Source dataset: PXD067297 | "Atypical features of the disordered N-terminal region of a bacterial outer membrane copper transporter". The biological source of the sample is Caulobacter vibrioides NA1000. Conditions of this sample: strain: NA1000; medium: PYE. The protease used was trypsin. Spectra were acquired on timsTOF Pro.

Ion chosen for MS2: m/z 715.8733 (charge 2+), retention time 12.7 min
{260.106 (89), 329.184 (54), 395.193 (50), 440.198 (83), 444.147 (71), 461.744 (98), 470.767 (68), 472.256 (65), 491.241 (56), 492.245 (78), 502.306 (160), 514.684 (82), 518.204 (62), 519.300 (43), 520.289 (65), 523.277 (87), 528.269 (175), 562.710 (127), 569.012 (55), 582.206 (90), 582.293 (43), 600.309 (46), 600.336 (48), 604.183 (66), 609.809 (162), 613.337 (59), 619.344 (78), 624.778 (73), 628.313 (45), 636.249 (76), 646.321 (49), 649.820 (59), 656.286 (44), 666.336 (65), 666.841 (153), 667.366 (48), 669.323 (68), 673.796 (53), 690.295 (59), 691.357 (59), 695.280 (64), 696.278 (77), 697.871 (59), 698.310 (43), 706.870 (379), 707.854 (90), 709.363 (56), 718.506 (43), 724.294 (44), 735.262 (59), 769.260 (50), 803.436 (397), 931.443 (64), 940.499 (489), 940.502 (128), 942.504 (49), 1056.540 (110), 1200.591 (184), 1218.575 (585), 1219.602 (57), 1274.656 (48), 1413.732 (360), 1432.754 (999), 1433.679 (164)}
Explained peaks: {"y8-H2O^2+": 461.744, "b4": 491.241, "y4": 502.306, "y9^2+": 528.269, "y5-NH3": 600.309, "y10^2+": 609.809, "b5": 628.313, "y11^2+": 666.336, "precursor-H2O^2+": 706.870, "y7": 803.436, "y8": 940.499, "y10-H2O": 1200.591, "y10": 1218.575}
Top candidate: VLYDHSVDKQAR, 99%
Elemental formula: C62H99N19O20
Calculated mass: 1429.7314 Da
Mass error: +0.5 ppm
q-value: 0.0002
Measured neutral mass: 1429.732 Da
Order taken from the database: S6-D8, K9-R12